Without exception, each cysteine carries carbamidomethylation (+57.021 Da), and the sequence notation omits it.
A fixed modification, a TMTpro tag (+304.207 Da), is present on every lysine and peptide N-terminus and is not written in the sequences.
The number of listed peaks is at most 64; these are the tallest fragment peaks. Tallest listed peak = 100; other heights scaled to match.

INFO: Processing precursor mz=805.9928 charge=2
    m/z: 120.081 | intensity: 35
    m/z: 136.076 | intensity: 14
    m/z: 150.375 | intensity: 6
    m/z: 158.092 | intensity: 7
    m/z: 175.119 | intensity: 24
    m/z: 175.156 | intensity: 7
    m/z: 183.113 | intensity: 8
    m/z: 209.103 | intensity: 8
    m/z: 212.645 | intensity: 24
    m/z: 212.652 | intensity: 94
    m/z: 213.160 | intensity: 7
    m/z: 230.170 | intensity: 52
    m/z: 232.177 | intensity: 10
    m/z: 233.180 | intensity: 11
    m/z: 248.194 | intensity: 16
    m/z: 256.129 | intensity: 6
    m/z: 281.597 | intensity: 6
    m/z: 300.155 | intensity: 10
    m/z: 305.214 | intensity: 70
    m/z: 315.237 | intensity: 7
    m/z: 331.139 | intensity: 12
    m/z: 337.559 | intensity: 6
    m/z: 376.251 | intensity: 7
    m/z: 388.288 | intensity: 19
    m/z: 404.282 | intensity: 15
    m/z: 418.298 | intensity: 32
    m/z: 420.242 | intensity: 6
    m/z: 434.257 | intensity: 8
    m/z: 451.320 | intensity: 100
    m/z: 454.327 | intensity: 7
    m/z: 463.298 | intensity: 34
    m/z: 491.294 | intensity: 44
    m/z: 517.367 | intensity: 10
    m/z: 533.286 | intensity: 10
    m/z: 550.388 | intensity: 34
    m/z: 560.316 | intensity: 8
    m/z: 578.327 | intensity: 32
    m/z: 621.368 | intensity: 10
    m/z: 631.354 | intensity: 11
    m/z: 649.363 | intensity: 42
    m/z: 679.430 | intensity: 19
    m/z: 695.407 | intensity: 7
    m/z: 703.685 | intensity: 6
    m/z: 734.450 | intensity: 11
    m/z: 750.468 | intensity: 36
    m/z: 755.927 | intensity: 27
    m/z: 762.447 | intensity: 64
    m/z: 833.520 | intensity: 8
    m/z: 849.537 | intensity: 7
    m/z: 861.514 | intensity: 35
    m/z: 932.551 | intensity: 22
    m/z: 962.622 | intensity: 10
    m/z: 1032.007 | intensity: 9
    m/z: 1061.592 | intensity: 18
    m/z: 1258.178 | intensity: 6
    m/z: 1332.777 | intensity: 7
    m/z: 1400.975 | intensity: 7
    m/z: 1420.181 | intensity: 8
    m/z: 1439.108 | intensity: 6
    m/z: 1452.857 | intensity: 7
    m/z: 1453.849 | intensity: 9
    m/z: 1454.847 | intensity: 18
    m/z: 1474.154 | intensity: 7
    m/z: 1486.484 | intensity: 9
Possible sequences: {"WSALVAEVK": "99%"}
Mods: only the fixed ones; Calculated mass: 1609.9689 Da; Error: +1.3 ppm; Explained intensity: 51%; Bond coverage: 8 of 8; Source protein: Utrophin (Utrn, G3V7L1); Residues: 2055-2063; Species: Rattus norvegicus; Observed mass: 1609.971 Da
Assignments:
  213.160 internal LV
  300.155 internal VAE
  305.214 tag ion
  451.320 y_1
  463.298 a_1
  491.294 b_1
  550.388 y_2
  560.316 b_2-H2O
  578.327 b_2
  621.368 a_3
  631.354 b_3-H2O
  649.363 b_3
  679.430 y_3
  734.450 a_4
  750.468 y_4
  762.447 b_4
  833.520 a_5
  849.537 y_5
  861.514 b_5
  932.551 b_6
  962.622 y_6
  1061.592 b_7

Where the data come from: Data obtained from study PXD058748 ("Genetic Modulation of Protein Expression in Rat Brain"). Taxonomy: Rattus norvegicus. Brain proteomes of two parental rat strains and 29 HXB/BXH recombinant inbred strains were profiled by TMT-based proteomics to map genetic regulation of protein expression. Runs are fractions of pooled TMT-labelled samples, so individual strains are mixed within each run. Experimental condition: material: whole brain. Proteins were subjected to digestion with trypsin. For these measurements the instrument was Orbitrap Fusion and fragmentation was done by HCD.